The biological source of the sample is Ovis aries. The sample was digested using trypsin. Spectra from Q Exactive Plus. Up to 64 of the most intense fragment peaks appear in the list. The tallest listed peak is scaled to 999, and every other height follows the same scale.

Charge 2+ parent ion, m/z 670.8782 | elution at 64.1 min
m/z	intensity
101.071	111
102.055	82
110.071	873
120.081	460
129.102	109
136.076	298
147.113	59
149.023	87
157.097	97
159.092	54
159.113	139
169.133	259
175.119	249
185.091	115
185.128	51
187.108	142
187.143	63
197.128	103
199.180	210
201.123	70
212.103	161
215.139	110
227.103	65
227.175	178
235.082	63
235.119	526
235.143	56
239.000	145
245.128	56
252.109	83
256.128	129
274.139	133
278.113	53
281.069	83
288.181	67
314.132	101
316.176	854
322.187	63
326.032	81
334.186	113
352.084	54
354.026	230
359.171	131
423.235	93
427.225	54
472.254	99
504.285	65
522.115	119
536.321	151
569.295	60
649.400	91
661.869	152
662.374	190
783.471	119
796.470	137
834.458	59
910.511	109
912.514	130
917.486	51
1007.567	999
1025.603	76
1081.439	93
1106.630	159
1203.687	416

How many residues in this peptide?
11 residues long.

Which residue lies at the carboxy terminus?
Arginine (R)

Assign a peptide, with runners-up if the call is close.
1. HPVPNFLLTFR | very high

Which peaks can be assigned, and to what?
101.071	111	?
102.055	82	?
110.071	873	Imm-H
120.081	460	Imm-F
129.102	109	?
136.076	298	?
147.113	59	?
149.023	87	?
157.097	97	?
159.092	54	?
159.113	139	?
169.133	259	int(PV-CO)
175.119	249	y1
185.091	115	?
185.128	51	?
187.108	142	?
187.143	63	int(LT-CO)
197.128	103	int(PV)
199.180	210	int(LL-CO)
201.123	70	?
212.103	161	int(PN)
215.139	110	int(LT)
227.103	65	?
227.175	178	int(LL)
235.082	63	?
235.119	526	b2
235.143	56	?
239.000	145	?
245.128	56	?
252.109	83	?
256.128	129	?
274.139	133	?
278.113	53	?
281.069	83	?
288.181	67	?
314.132	101	?
316.176	854	b3-H2O
322.187	63	y2
326.032	81	?
334.186	113	b3
352.084	54	?
354.026	230	?
359.171	131	int(PNF)
423.235	93	y3
427.225	54	?
472.254	99	int(PNFL)
504.285	65	y8²⁺
522.115	119	?
536.321	151	y4
569.295	60	?
649.400	91	y5
661.869	152	p-H2O²⁺
662.374	190	p-H2O²⁺ iso1
783.471	119	?
796.470	137	y6
834.458	59	?
910.511	109	y7
912.514	130	?
917.486	51	?
1007.567	999	y8
1025.603	76	?
1081.439	93	?
1106.630	159	y9
1203.687	416	y10

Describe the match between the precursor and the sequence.
Theoretical m/z = 670.8773, thus error = +1.3 ppm.

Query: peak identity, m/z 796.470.
m/z 796.470 is identified as y6, representing the last 6 residues (FLLTFR), charge 1+.

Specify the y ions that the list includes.
y1, y2, y3, y4, y5, y6, y7, y8, y9 and y10.